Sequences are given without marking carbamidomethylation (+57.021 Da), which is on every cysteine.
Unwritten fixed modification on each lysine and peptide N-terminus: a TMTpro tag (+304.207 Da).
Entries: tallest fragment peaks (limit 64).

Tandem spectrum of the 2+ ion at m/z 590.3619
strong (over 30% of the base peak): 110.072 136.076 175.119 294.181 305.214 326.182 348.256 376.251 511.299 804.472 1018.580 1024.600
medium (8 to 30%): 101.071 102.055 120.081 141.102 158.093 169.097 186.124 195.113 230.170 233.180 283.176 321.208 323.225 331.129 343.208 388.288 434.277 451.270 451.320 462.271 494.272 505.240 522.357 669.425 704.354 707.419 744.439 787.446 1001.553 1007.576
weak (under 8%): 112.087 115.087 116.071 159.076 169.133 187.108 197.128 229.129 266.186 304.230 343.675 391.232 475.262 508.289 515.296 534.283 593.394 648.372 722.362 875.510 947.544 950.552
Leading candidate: APPVPAPAR
Match probability: 98%
Also possible: nothing close
Modifications: only the fixed ones; Molecular formula: C48[13C]7H91N13[15N]2O13; Precursor error: -0.3 ppm; Cleavages seen: 5 of 8; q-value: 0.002; Protein match: Coiled-coil and C2 domain-containing protein 1A (CC2D1A, Q6P1N0); Organism: Homo sapiens; Residues the ladder does not order: P3-V4, P5-A6, P7-A8
Assignments: 376.251 -> b1, 804.472 -> y8, 175.119 -> y1, 326.182 -> y3-NH3, 305.214 -> whole tag, 348.256 -> a1, 294.181 -> int PPV, 511.299 -> y5, 787.446 -> y8-NH3, 494.272 -> y5-NH3, 462.271 -> int PPVPA, 707.419 -> y7, 669.425 -> b4, 343.208 -> y3, 158.093 -> y1-NH3, 229.129 -> y2-NH3, 112.087 -> immonium R-NH3, 391.232 -> int PPVP

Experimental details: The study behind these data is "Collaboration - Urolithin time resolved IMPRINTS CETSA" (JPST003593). Species: Homo sapiens. Time-resolved IMPRINTS-CETSA was used to profile changes in protein thermal stability and abundance in HEK293 cells treated with urolithin. Cells from three biological replicates treated with DMSO or urolithin for 30 min, 2 h, 6 h and 12 h were heated and multiplexed with TMT16 labels, and each multiplex was fractionated before LC-MS. Recorded for this sample: strain: HEK293; material: cells; fraction: 8. The peptides result from digestion with trypsin. Instrument: Q Exactive; fragmentation: HCD.